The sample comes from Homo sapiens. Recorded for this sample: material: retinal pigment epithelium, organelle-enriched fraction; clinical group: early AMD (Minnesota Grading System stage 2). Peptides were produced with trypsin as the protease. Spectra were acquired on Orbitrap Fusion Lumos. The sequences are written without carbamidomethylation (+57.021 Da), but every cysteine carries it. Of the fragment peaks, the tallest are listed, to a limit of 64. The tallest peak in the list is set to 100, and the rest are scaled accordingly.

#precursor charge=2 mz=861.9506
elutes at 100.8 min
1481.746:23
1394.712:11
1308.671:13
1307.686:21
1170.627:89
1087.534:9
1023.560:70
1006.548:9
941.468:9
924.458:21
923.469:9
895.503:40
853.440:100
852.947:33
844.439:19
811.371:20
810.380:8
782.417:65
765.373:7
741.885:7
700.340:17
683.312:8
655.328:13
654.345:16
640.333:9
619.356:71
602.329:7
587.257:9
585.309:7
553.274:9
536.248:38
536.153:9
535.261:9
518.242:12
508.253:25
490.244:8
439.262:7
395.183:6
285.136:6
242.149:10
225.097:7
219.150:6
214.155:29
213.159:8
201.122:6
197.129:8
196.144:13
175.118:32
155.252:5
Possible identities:
1. QLSSHFQIYPFSLR, probability 99%
Modified residues: none
Formula: C81H119N21O21
Mass error: -1.3 ppm
Bonds covered: 9 of 13
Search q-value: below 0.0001
Protein match: Ethanolaminephosphotransferase 1 (SELENOI, Q9C0D9)
Protein positions: 368-381
Protein's organism: Homo sapiens
Precursor neutral mass: 1721.887 Da
Order not shown by the fragments: Q1-L2, P10-L13
Peaks accounted for: 853.440 precursor-NH3^2, 1170.627 y9, 619.356 y5, 1023.560 y8, 782.417 y6, 895.503 y7, 536.248 b5-NH3, 852.947 precursor-H2O^2, 175.118 y1, 214.155 a2, 1481.746 y12, 924.458 b8-NH3, 1307.686 y10, 811.371 b7-NH3, 700.340 b6, 654.345 y10^2, 1394.712 y11, 242.149 b2, 553.274 b5, 923.469 b8-H2O, 535.261 b5-H2O, 683.312 b6-NH3, 810.380 b7-H2O, 602.329 y5-NH3, 225.097 internal SH, 201.122 internal LS, 285.136 internal HF